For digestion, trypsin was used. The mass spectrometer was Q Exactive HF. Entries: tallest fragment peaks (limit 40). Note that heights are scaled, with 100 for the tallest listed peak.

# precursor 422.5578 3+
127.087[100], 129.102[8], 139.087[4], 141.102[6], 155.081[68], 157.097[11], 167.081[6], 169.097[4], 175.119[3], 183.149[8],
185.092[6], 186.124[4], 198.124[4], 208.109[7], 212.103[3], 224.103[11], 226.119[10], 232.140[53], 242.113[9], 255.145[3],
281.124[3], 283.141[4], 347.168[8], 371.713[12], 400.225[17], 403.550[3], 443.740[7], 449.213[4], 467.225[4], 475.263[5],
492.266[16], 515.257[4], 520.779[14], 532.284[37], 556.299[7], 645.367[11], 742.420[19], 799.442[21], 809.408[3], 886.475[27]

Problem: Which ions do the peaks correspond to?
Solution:
127.09	a2
141.10	int(PA-CO)
155.08	b2
157.10	int(PS-CO)
167.08	int(PS-H2O)
169.10	int(PA)
175.12	y1
185.09	int(PS)
186.12	int(GK)
198.12	a3
208.11	b3-H2O
224.10	int(GPS-H2O)
226.12	b3
232.14	y2
242.11	int(GPS)
255.15	a4
283.14	b4
347.17	y3
371.71	y7^2+
400.23	y8^2+
403.55	y13^3+
443.74	y9^2+
449.21	b6-H2O
467.23	b6
475.26	y4
492.27	y10^2+
515.26	y5-NH3
520.78	y11^2+
532.28	y5
556.30	y12^2+
645.37	y6
742.42	y7
799.44	y8
886.48	y9

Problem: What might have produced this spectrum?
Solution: GPAGPSGPIGKDGR
ID confidence: very strong, 99%